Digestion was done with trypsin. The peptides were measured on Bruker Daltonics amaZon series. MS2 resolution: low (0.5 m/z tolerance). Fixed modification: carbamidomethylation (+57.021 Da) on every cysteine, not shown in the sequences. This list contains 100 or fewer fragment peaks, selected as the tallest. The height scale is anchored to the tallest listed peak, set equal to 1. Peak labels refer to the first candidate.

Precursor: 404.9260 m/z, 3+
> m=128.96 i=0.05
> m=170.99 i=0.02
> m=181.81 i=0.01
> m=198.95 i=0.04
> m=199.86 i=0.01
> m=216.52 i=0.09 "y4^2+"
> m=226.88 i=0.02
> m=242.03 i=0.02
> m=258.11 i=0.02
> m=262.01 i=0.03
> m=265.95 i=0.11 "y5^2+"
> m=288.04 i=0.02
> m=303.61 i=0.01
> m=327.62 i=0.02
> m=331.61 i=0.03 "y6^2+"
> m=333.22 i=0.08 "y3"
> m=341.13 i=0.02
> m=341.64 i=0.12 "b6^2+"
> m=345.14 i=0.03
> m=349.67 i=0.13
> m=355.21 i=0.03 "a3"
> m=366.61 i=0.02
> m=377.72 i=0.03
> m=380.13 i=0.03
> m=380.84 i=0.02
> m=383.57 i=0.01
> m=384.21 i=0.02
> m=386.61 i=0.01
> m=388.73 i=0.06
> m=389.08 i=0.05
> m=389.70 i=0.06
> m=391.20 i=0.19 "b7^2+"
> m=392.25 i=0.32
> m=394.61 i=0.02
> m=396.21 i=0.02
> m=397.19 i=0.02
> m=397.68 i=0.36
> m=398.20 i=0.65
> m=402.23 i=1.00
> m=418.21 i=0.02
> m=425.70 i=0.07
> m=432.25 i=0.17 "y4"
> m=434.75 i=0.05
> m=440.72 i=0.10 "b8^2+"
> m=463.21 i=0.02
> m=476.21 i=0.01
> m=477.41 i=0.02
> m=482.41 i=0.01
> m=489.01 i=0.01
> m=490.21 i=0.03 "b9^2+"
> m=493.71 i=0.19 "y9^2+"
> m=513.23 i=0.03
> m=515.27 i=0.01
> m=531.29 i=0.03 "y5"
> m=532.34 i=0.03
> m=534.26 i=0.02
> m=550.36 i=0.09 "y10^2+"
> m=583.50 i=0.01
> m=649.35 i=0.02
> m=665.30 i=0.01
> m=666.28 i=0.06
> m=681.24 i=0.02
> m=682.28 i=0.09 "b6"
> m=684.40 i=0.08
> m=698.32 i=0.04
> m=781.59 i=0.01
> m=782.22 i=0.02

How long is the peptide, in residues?
11 residues long.

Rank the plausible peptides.
LIRPAMVVVSK, firm, 99%

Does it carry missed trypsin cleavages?
The peptide contains none.